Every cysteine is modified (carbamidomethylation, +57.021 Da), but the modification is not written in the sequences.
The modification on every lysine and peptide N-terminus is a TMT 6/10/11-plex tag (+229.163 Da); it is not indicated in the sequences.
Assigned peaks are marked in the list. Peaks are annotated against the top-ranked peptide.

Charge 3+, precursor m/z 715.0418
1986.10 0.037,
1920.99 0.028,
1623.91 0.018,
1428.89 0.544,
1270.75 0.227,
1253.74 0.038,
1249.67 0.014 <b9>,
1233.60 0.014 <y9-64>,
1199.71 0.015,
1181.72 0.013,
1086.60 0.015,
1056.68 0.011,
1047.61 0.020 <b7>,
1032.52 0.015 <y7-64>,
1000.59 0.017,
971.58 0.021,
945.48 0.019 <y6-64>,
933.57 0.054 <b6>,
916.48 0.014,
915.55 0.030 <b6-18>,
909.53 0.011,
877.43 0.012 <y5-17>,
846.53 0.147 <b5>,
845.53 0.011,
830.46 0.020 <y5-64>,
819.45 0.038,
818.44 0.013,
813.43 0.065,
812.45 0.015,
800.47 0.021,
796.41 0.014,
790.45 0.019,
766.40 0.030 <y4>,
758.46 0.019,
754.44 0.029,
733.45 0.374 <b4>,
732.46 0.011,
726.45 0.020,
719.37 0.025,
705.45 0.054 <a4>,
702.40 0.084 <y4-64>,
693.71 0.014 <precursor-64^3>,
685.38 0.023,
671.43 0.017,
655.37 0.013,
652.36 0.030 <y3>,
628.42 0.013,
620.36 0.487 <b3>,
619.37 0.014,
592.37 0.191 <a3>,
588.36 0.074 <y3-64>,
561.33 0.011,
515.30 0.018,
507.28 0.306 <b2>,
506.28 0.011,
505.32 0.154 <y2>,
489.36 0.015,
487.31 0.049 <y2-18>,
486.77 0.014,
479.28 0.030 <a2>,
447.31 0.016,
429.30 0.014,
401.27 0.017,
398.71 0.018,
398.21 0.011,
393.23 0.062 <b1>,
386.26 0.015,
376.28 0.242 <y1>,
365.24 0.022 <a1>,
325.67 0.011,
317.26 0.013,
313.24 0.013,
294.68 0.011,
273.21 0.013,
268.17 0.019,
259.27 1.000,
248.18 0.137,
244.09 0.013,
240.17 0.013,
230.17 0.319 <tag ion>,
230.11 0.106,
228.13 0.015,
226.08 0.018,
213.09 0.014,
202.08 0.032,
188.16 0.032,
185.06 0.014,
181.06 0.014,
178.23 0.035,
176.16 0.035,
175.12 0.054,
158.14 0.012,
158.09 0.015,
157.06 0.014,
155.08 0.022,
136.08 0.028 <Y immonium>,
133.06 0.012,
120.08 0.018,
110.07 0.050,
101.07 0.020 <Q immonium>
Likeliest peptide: YNIILSNSDQNM(+15.99)EK [0.99]
Molecular formula: C86[13C]8H153N21[15N]2O31S
Error: +0.1 ppm
Intensity explained: 47%
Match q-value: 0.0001
Protein's organism: Bacillus subtilis
Measured neutral mass: 2142.104 Da
Order not fixed by the main ion series: S8-D9

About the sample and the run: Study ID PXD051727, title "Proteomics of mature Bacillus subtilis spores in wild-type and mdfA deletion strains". Species sampled: Bacillus subtilis PY79. The sample: strain: PY79; material: mature spores; extract: high pH reversed-phase peptide fraction; fraction: 4. The digest was prepared with trypsin. Note that the instrument was Orbitrap Fusion.